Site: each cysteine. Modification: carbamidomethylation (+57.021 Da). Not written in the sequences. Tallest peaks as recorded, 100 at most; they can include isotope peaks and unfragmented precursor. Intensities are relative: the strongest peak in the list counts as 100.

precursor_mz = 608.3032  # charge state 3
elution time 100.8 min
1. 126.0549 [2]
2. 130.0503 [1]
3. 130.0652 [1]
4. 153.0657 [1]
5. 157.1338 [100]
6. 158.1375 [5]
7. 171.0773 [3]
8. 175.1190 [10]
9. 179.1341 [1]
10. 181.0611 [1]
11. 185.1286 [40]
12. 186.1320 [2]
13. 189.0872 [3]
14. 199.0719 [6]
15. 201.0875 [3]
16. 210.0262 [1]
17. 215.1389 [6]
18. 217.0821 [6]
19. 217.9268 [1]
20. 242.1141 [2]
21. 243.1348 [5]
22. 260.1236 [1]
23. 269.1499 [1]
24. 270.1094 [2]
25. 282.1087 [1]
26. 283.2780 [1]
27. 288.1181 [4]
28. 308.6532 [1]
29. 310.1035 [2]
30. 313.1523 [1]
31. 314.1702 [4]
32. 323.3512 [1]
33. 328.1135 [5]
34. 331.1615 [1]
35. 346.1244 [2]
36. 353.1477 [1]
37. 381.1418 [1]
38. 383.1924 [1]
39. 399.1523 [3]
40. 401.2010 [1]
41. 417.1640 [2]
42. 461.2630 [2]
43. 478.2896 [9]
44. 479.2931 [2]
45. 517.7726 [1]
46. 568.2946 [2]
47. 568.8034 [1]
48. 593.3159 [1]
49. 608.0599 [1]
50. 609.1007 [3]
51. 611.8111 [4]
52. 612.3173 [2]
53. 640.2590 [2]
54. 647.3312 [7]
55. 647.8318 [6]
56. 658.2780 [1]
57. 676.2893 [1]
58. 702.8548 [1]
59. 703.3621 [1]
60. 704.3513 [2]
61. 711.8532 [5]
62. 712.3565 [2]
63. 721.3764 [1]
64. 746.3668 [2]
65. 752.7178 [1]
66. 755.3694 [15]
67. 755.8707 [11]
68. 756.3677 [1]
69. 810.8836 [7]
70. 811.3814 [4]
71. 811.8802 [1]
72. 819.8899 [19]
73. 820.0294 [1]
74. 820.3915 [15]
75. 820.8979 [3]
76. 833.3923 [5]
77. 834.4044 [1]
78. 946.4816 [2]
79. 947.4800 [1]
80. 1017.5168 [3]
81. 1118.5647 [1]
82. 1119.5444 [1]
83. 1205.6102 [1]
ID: ALESEASTAIEQDFRR (99%)
Mods: none
Chemical formula: C76H123N23O29
Theoretical neutral mass: 1821.8857 Da
Mass error: +1.1 ppm
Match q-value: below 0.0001
Protein: Uncharacterized protein (LtaPh_1612200, A0A640KCQ4)
Protein positions: 1644-1659
Neutral mass: 1821.888 Da
Residues the ladder does not order: A1-L2, A9-E11, F14-R15
Matched peaks: 157.1338 a2 | 158.1375 a2 isotope | 171.0773 internal ST-H2O | 175.1190 y1 | 185.1286 b2 | 186.1320 b2 isotope | 189.0872 internal ST | 199.0719 internal ES-H2O | 201.0875 internal EA | 215.1389 internal LE-CO | 217.0821 internal ES | 242.1141 internal AST-H2O | 243.1348 internal LE | 260.1236 internal AST | 270.1094 internal SEA-H2O | 288.1181 internal SEA | 314.1702 b3 | 328.1135 internal ESE-H2O | 331.1615 internal ASTA | 346.1244 internal ESE | 383.1924 b4-H2O | 401.2010 b4 | 417.1640 internal ESEA | 461.2630 y3-NH3 | 478.2896 y3 | 479.2931 y3 isotope | 517.7726 y8 2+ | 568.2946 y9 2+ | 593.3159 y4 | 611.8111 y10 2+ | 612.3173 y10 2+ isotope | 647.3312 y11 2+ | 647.8318 y11 2+ isotope | 703.3621 y5-H2O | 704.3513 y5-NH3 | 711.8532 y12 2+ | 712.3565 y12 2+ isotope | 721.3764 y5 | 746.3668 y13-H2O 2+ | 755.3694 y13 2+ | 755.8707 y13 2+ isotope | 756.3677 y13 2+ 2nd isotope | 810.8836 y14-H2O 2+ | 811.3814 y14-H2O 2+ isotope | 811.8802 y14-H2O 2+ 2nd isotope | 819.8899 y14 2+ | 820.3915 y14 2+ isotope | 820.8979 y14 2+ 2nd isotope | 833.3923 y6-NH3 | 946.4816 y7-NH3 | 947.4800 y7-NH3 isotope | 1017.5168 y8-NH3 | 1118.5647 y9-NH3

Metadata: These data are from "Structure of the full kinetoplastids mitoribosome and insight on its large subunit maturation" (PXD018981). The study's record names Leishmania tarentolae and Trypanosoma cruzi cruzi. Proteolysis was carried out with trypsin. The peptide ions were fragmented by HCD; the mass spectrometer was Q Exactive.